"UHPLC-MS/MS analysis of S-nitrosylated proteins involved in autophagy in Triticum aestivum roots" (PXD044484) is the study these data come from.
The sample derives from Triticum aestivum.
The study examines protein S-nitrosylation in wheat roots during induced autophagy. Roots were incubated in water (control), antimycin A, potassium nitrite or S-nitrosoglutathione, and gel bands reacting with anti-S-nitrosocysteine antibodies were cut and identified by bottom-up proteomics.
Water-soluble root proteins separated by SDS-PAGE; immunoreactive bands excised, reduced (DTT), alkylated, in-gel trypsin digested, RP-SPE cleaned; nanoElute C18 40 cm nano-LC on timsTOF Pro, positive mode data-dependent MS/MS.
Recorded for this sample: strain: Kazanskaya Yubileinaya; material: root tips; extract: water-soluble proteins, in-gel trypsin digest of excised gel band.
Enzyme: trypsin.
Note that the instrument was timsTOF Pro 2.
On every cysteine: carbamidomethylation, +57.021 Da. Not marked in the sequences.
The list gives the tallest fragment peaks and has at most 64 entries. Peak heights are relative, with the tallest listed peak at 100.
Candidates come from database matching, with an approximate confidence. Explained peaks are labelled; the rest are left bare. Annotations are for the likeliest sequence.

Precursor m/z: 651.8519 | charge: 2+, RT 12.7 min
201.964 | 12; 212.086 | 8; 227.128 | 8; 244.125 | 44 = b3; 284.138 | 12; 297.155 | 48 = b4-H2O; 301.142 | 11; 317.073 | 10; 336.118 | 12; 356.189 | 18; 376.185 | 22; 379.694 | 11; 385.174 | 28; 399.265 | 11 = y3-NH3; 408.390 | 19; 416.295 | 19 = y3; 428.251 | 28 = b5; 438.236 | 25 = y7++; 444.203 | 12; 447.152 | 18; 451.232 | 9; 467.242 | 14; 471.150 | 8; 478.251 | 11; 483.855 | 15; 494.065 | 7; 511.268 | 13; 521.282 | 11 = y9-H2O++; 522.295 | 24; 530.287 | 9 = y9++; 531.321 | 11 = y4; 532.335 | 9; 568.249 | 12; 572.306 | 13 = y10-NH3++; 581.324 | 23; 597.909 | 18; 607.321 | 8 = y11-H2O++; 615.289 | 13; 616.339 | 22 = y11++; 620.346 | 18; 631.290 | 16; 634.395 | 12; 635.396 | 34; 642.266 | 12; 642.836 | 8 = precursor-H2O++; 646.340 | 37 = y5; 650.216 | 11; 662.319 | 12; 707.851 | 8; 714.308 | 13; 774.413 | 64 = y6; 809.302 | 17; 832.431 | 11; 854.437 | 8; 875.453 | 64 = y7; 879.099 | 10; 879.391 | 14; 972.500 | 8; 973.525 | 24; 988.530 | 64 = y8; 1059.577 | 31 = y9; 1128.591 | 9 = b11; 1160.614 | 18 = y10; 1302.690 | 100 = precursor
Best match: AATALTQDDLKR
P(correct): 99%
Chemical formula: C54H95N17O20 | Monoisotopic mass: 1301.6939 Da | Intensity explained: 52% | Neutral mass: 1301.689 Da | Stretches of unproven order: L10-K11